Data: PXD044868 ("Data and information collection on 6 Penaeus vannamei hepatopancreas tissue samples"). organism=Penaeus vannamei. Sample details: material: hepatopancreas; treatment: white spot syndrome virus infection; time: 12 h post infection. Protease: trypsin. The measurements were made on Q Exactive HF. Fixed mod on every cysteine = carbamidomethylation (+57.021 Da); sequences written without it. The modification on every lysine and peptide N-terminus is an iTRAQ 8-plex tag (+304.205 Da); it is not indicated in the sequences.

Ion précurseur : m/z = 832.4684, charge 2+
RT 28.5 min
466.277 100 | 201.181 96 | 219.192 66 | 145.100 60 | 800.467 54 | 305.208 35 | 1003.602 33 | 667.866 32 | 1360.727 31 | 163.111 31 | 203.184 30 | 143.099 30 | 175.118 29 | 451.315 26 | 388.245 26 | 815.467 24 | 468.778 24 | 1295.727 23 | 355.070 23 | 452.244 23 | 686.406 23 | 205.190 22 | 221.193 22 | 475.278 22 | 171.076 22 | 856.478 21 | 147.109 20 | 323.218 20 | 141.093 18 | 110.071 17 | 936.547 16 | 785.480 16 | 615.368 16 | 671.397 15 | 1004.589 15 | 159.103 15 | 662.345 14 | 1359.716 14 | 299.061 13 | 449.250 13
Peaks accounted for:
449.250: y5-NH3++
451.315: y1
452.244: b1
662.345: b3-NH3
785.480: b5-CH4SO
800.467: p-CH4SO++
815.467: y4
Match: M[Oxidation]VQAVSNYK
Confidence: 90%
Lower-ranked matches: none in contention
Modifications: oxidation on M1
Formula: C59[13C]14H122N18[15N]2O21S
Precursor mass error: -0.1 ppm
Explained intensity: 15%
Backbone bonds with an ion: 3 of 8
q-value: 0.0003